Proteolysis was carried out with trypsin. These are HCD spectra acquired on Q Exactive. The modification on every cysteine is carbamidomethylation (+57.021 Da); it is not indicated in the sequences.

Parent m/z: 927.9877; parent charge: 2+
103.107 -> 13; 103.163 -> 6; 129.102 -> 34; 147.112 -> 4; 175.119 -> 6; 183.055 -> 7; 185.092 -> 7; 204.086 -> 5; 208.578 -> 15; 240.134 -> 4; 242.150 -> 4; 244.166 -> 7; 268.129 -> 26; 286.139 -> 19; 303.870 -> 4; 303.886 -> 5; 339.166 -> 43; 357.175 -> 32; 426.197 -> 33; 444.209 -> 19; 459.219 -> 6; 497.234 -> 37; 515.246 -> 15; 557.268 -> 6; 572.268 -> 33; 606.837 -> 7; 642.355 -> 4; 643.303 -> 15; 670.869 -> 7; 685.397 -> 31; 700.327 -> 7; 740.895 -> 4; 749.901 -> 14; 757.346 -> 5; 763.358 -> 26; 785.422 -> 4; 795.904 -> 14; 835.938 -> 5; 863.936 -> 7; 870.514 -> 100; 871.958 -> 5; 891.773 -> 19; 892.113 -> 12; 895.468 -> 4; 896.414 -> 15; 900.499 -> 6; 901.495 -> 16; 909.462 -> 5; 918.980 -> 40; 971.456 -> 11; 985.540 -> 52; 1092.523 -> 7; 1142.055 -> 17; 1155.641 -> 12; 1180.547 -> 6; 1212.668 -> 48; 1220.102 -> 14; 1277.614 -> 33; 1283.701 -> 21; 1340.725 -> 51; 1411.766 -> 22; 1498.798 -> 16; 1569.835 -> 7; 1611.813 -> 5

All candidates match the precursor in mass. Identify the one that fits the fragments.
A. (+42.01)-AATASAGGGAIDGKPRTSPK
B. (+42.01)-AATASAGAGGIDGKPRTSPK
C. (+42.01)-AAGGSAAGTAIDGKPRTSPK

It's B: (+42.01)-AATASAGAGGIDGKPRTSPK. Compare the matched b and y ions: 23 for A, 28 for B and 9 for C.

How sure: secure, 99%
Marked peaks: 147.112 -> y1; 244.166 -> y2; 685.397 -> y6; 870.514 -> y8; 985.540 -> y9; 1155.641 -> y11; 1212.668 -> y12; 606.837 -> y12^2; 1283.701 -> y13; 642.355 -> y13^2; 1340.725 -> y14; 670.869 -> y14^2; 1411.766 -> y15; 1498.798 -> y16; 749.901 -> y16^2; 1569.835 -> y17; 785.422 -> y17^2; 835.938 -> y18^2; 185.092 -> b2; 286.139 -> b3; 357.175 -> b4; 444.209 -> b5; 515.246 -> b6; 572.268 -> b7; 643.303 -> b8; 700.327 -> b9; 757.346 -> b10; 1611.813 -> b18; 129.102 -> y1-H2O; 740.895 -> y16-H2O^2; 268.129 -> b3-H2O; 339.166 -> b4-H2O; 426.197 -> b5-H2O; 497.234 -> b6-H2O; 918.980 -> prec-H2O^2